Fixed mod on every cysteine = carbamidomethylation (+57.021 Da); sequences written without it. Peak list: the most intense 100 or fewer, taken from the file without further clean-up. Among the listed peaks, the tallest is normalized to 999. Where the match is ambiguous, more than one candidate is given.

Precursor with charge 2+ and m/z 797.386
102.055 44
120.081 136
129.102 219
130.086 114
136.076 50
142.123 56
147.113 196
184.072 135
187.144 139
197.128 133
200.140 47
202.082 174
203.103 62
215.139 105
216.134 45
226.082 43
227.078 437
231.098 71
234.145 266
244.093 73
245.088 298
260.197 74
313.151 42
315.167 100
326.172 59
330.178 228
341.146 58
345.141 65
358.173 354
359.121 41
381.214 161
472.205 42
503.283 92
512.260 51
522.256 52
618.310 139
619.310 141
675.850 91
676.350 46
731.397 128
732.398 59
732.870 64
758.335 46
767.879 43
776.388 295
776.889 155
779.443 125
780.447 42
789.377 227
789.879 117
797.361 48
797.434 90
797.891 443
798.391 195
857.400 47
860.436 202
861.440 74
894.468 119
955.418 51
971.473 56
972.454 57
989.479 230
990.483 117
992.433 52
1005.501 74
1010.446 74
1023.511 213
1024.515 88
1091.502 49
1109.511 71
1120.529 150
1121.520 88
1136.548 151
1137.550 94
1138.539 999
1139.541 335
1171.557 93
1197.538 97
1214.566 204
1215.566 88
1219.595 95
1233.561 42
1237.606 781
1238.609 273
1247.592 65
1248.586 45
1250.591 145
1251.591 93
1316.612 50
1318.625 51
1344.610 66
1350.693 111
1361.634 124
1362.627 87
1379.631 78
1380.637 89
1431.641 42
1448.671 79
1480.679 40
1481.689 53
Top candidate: (+42.01)-SNLVDEDRIEFSK
Confidence: strong, 90%
Modifications: acetylation on the N-terminus; Molecular formula: C68H108N18O26; Calculated mass: 1592.7682 Da; Explained intensity: 40%; Neutral mass: 1592.757 Da; Order taken from the database: R8-E10
Fragment matches:
1138.539: y9
1237.606: y10
1139.541: y9 isotope
1238.609: y10 isotope
234.145: y2
129.102: y1-H2O
1023.511: y8
147.113: y1
381.214: y3
1120.529: y9-H2O
619.310: y10^2
120.081: F immonium
779.443: y6
894.468: y7
130.086: y1-NH3
1350.693: y11
1219.595: y10-H2O
675.850: y11^2
1024.515: y8 isotope
1121.520: y9-H2O isotope
1005.501: y8-H2O
244.093: b2
732.870: y12^2
512.260: y8^2
676.350: y11^2 isotope
216.134: y2-H2O
102.055: a1
226.082: b2-H2O
780.447: y6 isotope

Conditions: The sample derives from Borreliella burgdorferi. The sample: run type: fraction series; strain: B31-5A4; extract: total proteome, high pH reversed-phase fractionation; fraction: fraction 7.